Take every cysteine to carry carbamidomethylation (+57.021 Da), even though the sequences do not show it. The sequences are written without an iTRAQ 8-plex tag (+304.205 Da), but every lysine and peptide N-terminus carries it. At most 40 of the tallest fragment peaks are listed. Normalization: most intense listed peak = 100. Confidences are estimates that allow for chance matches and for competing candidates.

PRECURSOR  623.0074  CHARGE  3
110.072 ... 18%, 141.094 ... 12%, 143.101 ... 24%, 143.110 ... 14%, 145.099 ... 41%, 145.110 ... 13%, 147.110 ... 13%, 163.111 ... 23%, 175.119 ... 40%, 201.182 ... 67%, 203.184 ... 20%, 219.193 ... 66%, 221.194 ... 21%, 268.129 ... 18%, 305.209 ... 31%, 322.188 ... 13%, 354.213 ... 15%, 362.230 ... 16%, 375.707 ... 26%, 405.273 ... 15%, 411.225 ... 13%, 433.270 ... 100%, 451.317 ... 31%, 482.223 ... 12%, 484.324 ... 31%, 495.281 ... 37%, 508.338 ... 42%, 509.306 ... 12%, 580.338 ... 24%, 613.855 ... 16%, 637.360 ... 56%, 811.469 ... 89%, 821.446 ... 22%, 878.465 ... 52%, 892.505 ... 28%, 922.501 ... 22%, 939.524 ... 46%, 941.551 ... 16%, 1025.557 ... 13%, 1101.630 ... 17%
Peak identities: {"268.13": "int(GPP(+15.99))", "305.21": "whole tag", "362.23": "b1", "451.32": "y1", "482.22": "int(PP(+15.99)GVD)", "495.28": "y7^2", "508.34": "y2", "509.31": "b2", "580.34": "b3", "637.36": "b4", "821.45": "b6", "878.47": "b7", "892.51": "y6"}
Candidate: GFAGP(+15.99)AGPP(+15.99)GVDGK
ID confidence: 75%
Precursor neutral mass: 1866.000 Da

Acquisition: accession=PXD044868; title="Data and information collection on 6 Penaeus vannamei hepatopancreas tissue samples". The sample was prepared from Penaeus vannamei. Recorded for this sample: material: hepatopancreas; treatment: white spot syndrome virus infection; time: 12 h post infection. The proteins were cleaved with trypsin. Instrument: Q Exactive HF.